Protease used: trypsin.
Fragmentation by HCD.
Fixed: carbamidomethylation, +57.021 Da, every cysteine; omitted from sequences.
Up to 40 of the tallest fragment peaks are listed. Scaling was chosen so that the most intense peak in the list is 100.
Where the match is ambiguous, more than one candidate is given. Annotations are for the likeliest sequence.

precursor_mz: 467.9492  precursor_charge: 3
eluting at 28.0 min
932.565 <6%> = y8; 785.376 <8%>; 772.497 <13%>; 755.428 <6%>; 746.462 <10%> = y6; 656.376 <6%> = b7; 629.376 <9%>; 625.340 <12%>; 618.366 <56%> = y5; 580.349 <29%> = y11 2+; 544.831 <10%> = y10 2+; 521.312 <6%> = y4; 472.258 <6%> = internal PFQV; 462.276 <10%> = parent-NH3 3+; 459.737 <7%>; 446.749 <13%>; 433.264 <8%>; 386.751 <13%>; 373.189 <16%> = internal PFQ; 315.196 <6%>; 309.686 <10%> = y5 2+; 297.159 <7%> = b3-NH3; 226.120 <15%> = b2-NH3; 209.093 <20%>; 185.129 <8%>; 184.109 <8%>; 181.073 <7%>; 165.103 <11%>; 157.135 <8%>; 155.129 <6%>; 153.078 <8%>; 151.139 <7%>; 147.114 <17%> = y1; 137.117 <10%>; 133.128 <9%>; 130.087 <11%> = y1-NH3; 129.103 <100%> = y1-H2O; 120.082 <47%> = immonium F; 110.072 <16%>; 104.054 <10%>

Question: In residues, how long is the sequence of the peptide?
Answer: Length: 13 residues.

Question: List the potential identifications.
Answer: NKAGVSVKPFQVK
Assignment confidence: 99%

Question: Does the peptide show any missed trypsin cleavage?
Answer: n = 1; after K2.

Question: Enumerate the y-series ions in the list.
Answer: y1, y4, y5, y6, y8, y10 and y11.